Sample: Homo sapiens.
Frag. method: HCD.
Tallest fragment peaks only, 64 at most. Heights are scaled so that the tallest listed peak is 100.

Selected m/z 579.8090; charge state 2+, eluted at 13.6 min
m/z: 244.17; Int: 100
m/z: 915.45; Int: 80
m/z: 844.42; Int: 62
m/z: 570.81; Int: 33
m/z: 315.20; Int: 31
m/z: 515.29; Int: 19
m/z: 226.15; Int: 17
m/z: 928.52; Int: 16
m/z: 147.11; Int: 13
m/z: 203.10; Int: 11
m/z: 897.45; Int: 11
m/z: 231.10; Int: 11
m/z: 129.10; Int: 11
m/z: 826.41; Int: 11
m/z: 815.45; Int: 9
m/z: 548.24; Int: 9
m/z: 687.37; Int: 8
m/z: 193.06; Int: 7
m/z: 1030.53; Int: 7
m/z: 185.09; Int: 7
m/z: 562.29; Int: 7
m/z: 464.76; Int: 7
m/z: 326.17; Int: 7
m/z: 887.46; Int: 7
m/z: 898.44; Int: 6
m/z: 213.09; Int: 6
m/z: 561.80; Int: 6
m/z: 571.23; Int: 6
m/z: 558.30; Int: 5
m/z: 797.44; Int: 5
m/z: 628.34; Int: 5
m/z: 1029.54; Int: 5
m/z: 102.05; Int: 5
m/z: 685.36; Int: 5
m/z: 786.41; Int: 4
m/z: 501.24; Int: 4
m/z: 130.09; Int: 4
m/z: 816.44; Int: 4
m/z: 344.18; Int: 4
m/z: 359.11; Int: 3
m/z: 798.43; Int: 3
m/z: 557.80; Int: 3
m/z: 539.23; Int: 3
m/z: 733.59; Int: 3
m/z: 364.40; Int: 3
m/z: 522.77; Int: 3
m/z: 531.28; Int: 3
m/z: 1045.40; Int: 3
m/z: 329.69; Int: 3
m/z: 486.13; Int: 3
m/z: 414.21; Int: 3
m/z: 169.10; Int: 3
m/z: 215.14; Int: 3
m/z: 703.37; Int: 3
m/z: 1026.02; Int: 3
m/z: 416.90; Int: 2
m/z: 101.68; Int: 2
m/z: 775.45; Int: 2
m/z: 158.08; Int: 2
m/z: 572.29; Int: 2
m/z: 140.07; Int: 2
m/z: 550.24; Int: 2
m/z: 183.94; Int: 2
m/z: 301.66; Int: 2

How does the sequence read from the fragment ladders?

Precursor m/z 579.8090, charge 2+, neutral mass 1157.603 Da.

y-ion ladder, read starting at the C-terminus, from H2O plus a proton (19.018):
y1 147.11: +128.09 = K
y2 244.17: +97.06 = P
y3 315.20: +71.03 = A
y5 531.28: +216.08 = a gap that fits D + T, or E + S (order open)
y6 687.37: +156.09 = R
y7 815.45: +128.08 = Q
y8 928.52: +113.07 = L/I
Interval from the last y ion to the full peptide (MH+): 230.09 = a gap that fits E + T, or M + V (order open)

Reading from the N-terminal end, the b series starts at a proton (1.007):
b2 231.10: +230.09 = a gap that fits E + T, or M + V (order open)
b3 344.18: +113.08 = L/I
b5 628.34: +284.16 = a gap that fits Q + R (order open)
b7 844.42: +216.08 = a gap that fits D + T, or E + S (order open)
b8 915.45: +71.03 = A
MH+ minus water minus the last b ion: 225.15 = a gap that fits K + P (order open)

That gives <230.09>LQR<216.08>APK; these steps do not settle the rest. Read L as L or I.

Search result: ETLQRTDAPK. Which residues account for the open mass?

ET weighs 230.090, for the gap of 230.09.
TD weighs 216.075, for the gap of 216.08.
Its calculated mass is 1157.604 Da, and the precursor gives 1157.603.

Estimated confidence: 99%
Labelled peaks: {"a1": 102.05, "y1-H2O": 129.10, "y1-NH3": 130.09, "y1": 147.11, "AP internal": 169.10, "a2": 203.10, "b2-H2O": 213.09, "TL internal": 215.14, "y2-H2O": 226.15, "b2": 231.10, "y2": 244.17, "y3": 315.20, "b3-H2O": 326.17, "b3": 344.18, "y8²⁺": 464.76, "QRTD internal": 501.24, "y9²⁺": 515.29, "y5": 531.28, "parent-H2O²⁺": 570.81, "b5": 628.34, "y6": 687.37, "y7": 815.45, "b7-H2O": 826.41, "b7": 844.42, "a8": 887.46, "b8": 915.45, "y8": 928.52}